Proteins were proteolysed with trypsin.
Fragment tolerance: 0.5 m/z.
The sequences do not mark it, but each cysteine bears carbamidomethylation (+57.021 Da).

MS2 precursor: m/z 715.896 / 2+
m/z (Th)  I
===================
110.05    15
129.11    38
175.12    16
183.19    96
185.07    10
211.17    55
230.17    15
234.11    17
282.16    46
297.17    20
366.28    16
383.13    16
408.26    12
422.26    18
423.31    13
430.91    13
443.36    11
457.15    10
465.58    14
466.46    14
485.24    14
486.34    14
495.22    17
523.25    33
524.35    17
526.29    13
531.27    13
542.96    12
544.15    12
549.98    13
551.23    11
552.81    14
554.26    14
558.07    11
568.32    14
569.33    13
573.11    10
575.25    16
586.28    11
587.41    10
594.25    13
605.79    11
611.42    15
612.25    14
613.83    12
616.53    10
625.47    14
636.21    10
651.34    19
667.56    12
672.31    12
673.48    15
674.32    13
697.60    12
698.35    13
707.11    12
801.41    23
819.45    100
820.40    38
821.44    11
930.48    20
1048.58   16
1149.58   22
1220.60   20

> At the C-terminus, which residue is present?
Lysine, i.e. K.

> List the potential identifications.
PLATTQPAKTSTSK (0.99)

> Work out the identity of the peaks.
234.11 [y2 +SK], 422.26 [y4 +ST], 523.25 [y5 +T], 651.34 [y6 +K], 819.45 [y8 +PA], 1048.58 [y10 +TQ], 1149.58 [y11 +T], 575.25 [y11^2], 1220.60 [y12 +A], 667.56 [y13^2 +L], 211.17 [b2 +PL], 282.16 [b3 +A], 383.13 [b4 +T], 129.11 [y1-18], 801.41 [y8-18], 930.48 [y9-17], 594.25 [b6-18], 183.19 [a2], 707.11 [parent-18^2], 820.40 [y8 13C]

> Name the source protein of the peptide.
Microtubule-associated protein 4 (Map4, P27546), residues 674 to 687.

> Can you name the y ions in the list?
y2, y4, y5, y6, y8, y10, y11, y12 and y13.

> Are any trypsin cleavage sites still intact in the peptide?
Cleavage did not occur after K9; the total is 1.